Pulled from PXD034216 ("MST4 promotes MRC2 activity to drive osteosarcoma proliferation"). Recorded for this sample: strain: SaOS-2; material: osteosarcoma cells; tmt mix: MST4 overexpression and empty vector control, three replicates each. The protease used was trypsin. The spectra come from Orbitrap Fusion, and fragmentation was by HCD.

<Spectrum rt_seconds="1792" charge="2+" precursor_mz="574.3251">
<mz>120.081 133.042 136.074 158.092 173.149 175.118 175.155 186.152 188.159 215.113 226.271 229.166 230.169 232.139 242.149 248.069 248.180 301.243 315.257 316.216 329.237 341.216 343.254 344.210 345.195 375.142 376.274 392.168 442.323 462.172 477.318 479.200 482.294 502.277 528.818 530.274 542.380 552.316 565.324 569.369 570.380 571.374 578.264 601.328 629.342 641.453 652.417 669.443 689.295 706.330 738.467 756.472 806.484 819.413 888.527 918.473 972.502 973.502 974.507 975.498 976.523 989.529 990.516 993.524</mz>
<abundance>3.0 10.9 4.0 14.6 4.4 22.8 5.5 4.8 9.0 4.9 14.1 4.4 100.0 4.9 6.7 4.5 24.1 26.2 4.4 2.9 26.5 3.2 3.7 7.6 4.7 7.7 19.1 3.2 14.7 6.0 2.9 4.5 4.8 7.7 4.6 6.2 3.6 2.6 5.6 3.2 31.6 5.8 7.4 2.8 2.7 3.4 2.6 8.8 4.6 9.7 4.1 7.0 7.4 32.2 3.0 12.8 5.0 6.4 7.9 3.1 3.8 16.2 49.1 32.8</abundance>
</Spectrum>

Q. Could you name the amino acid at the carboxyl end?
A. Arginine, written R.

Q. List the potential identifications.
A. (+229.16)-VLQVSC(+57.02)GR (99%)

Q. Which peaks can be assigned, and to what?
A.
133.042	imm C(cam)
158.092	y1-NH3
175.118	y1
215.113	y2-NH3
230.169	cleaved tag
232.139	y2
301.243	a1
329.237	b1
341.216	internal-LQV
375.142	y3-NH3
392.168	y3
442.323	b2
462.172	y4-NH3
479.200	y4
542.380	a3
565.324	p-H2O++
570.380	b3
578.264	y5
641.453	a4
652.417	b4-NH3
669.443	b4
689.295	y6-NH3
706.330	y6
738.467	b5-H2O
756.472	b5
819.413	y7